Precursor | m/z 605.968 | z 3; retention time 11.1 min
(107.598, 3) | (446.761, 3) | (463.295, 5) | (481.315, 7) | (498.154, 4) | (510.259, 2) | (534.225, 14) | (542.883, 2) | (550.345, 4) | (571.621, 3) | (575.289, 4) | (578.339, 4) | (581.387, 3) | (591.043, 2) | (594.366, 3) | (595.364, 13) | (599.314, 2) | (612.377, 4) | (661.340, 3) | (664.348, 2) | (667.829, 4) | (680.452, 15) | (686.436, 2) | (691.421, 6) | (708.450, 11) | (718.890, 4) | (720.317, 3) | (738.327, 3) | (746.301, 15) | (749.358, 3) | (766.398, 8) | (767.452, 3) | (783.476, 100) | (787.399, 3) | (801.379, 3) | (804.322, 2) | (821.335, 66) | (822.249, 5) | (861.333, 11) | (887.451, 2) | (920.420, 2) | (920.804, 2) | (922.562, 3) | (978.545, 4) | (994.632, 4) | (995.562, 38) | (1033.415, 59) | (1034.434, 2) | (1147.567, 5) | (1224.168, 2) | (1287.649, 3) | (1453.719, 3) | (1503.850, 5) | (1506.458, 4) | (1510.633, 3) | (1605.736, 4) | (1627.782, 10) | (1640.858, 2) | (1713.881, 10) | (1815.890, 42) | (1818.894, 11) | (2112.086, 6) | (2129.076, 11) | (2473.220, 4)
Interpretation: TADFRDDPDPRKVNLG (good)
Chemical formula: C77H122N24O27
Calculated mass: 1814.8911 Da
Matched intensity: 60%
Bonds covered: 4 of 15
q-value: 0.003
Observed mass: 1814.882 Da
Residues whose order the peaks leave open: T1-D7, P8-D9, R11-N14, L15-G16
Ions assigned: {"783.48": "y7", "821.34": "b7", "1033.42": "b9", "1815.89": "precursor", "995.56": "y9", "534.23": "internal-DFRD", "595.36": "internal-PRKVN", "708.45": "internal-PRKVNL", "1627.78": "b14", "978.55": "y9-NH3", "804.32": "b7-NH3", "686.44": "y6"}

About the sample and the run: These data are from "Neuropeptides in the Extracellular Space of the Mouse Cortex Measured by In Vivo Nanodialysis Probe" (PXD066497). Source species: Mus musculus. Data were acquired on peptides that had not been treated with a protease. Run on timsTOF Pro.